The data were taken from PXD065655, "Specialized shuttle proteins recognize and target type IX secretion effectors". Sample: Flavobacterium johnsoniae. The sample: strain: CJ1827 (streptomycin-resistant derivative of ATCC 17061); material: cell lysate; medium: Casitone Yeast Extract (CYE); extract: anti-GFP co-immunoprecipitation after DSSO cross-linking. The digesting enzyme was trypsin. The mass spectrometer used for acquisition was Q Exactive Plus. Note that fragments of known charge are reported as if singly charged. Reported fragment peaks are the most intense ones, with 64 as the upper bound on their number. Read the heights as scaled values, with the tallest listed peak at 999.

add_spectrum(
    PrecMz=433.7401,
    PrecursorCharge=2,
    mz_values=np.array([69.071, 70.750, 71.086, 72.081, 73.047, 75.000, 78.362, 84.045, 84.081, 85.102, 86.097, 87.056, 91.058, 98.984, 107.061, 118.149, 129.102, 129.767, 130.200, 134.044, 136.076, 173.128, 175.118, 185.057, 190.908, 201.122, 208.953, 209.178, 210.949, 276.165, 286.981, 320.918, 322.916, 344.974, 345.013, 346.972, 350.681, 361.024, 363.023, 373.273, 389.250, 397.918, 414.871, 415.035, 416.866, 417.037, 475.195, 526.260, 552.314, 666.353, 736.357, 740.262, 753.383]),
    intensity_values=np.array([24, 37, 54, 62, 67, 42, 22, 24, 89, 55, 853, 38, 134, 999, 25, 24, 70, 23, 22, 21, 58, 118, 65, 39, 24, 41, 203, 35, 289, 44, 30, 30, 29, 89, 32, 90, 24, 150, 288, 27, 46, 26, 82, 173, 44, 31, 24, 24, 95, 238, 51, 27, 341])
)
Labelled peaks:
| m/z | ion |
|---|---|
| 86.097 | imm L/I |
| 87.056 | imm N |
| 136.076 | imm Y |
| 173.128 | a2 |
| 175.118 | y1 |
| 201.122 | b2 |
| 276.165 | y2 |
| 389.250 | y3 |
| 552.314 | y4 |
| 666.353 | y5 |
| 736.357 | y6-NH3 |
| 753.383 | y6 |
Best candidate: ISNYITR (0.99)
Modified residues: none
Theoretical neutral mass: 865.4658 Da
Cleavages seen: 6 of 6
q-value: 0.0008
Neutral mass: 865.466 Da
Order taken from the database: none